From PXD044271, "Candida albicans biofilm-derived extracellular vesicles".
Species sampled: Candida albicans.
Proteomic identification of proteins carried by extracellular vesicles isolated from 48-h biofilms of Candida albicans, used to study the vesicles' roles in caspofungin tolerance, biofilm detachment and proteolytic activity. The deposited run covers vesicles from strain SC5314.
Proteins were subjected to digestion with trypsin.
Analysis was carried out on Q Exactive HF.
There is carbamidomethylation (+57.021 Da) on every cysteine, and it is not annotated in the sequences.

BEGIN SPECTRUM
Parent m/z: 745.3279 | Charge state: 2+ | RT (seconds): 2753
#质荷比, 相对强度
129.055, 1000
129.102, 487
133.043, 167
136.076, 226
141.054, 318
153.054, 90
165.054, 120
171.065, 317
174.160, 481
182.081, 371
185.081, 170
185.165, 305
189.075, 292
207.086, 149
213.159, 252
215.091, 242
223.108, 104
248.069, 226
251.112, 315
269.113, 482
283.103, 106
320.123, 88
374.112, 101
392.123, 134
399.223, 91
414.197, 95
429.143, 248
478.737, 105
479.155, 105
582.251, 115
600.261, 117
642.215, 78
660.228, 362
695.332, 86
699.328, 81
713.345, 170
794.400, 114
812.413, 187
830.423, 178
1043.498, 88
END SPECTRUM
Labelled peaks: 182.081 [y1], 269.113 [y2], 429.143 [y3], 660.228 [y6], 213.159 [b2], 399.223 [b4], 830.423 [b9], 642.215 [y6-18], 713.345 [b8-18], 812.413 [b9-18], 1043.498 [b12-18], 185.165 [a2], 392.123 [int. SGSC], 133.043 [C(cam) immonium], 136.076 [Y immonium]
ID: IVGESGSTVSGSCSY
Posterior probability: 90%
Calculated monoisotopic mass: 1488.6402 Da | Explained intensity: 38% | Bonds covered: 6 of 14 | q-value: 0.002 | Protein: Secreted beta-glucosidase SUN41 (SUN41, Q59NP5) | Location: 376-390 | Organism: Candida albicans